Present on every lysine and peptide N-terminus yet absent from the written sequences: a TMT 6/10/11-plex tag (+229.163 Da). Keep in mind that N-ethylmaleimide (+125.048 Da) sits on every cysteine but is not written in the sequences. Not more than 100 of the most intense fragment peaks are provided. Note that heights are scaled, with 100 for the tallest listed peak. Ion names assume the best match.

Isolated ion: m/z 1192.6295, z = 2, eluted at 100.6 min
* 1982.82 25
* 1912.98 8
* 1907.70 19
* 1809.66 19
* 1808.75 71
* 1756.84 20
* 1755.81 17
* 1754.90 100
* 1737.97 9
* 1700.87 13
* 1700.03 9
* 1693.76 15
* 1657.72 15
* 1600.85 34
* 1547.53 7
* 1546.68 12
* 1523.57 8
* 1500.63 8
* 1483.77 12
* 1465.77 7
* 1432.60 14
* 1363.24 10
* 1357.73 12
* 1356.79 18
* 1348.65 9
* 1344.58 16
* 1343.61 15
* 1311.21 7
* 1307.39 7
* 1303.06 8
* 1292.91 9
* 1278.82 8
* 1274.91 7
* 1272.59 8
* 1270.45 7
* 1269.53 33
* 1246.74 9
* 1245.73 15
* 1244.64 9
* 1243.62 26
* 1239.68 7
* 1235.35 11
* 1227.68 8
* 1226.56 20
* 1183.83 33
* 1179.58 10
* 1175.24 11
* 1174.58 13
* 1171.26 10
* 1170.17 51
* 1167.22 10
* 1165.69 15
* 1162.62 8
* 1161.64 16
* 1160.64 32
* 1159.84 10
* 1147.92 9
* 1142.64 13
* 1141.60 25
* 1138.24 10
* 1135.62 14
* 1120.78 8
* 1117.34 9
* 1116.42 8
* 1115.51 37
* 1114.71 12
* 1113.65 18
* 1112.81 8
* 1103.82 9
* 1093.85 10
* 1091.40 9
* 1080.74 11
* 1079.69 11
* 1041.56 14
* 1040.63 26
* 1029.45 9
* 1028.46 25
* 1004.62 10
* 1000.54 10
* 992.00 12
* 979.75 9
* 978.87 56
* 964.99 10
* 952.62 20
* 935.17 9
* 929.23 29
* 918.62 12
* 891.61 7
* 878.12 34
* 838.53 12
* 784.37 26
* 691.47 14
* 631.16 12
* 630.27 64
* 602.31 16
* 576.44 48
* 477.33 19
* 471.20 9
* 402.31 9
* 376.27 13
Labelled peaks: 376.27 (y1) | 477.33 (y2) | 576.44 (y3) | 691.47 (y4) | 838.53 (y5) | 952.62 (y6) | 1115.51 (y7) | 1243.62 (y8) | 1356.79 (y9) | 1600.85 (y11) | 1657.72 (y12) | 1754.90 (y13) | 878.12 (y13++) | 1982.82 (y14) | 992.00 (y14++) | 402.31 (b2) | 630.27 (b3) | 784.37 (b5) | 1028.46 (b7) | 1141.60 (b8) | 1269.53 (b9) | 1432.60 (b10) | 1546.68 (b11) | 1693.76 (b12) | 1808.75 (b13) | 1226.56 (y8-NH3) | 602.31 (a3) | 1000.54 (a7) | 1183.83 (precursor-H2O++) | 631.16 (b3 13C) | 1029.45 (b7 13C) | 1116.42 (y7 13C) | 1142.64 (b8 13C) | 1227.68 (y8-NH3 13C) | 1244.64 (y8 13C) | 1270.45 (b9 13C) | 1357.73 (y9 13C) | 1547.53 (b11 13C) | 1755.81 (y13 13C) | 1809.66 (b13 13C)
Match: TACPGPFLQYNFDVTK
Confidence in the match: 99%
Lower-ranked matches: none
Formula: C105[13C]8H168N22[15N]2O30S
Mass error: +6.6 ppm
Cleavages seen: 13 of 15
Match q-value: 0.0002
Precursor neutral mass: 2383.244 Da

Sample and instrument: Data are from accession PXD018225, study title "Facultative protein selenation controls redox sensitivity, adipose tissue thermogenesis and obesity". In terms of species, the sample is from Mus musculus. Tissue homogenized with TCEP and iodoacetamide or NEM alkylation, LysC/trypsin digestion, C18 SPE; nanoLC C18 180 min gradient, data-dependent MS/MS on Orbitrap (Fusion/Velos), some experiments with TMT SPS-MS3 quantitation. Proteins were subjected to digestion with trypsin. These are CID spectra acquired on LTQ Orbitrap Velos. Expect fragment mass errors of up to 0.5 m/z.